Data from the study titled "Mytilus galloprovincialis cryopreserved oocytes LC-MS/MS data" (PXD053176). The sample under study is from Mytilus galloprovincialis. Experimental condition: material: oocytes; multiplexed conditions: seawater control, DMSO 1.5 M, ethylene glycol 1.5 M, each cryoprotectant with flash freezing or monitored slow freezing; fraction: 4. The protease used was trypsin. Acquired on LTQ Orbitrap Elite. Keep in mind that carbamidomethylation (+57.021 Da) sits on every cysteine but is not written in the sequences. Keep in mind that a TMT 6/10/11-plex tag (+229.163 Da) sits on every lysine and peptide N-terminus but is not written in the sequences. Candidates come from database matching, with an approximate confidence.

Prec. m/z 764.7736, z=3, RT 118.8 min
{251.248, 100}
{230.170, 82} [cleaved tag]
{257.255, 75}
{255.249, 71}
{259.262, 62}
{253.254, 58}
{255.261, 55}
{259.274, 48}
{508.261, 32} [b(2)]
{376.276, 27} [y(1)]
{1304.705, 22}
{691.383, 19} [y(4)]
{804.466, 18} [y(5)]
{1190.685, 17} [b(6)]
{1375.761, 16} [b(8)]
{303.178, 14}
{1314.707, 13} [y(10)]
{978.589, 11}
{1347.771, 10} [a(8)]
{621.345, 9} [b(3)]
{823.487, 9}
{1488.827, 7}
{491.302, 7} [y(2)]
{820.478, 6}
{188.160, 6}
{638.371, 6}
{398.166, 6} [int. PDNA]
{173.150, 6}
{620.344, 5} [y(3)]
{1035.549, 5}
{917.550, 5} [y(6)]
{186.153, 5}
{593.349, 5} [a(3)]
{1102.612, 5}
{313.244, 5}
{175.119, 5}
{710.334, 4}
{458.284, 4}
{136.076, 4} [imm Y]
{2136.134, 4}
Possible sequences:
- YDLKPDNAILAEDK | confident
Modified residues: only the fixed ones; Chemical formula: C95[13C]12H173N20[15N]3O31; Error: +0.4 ppm; Intensity explained: 32%; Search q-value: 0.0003; Order not fixed by the main ion series: Y1-D2, P5-D6, N7-A8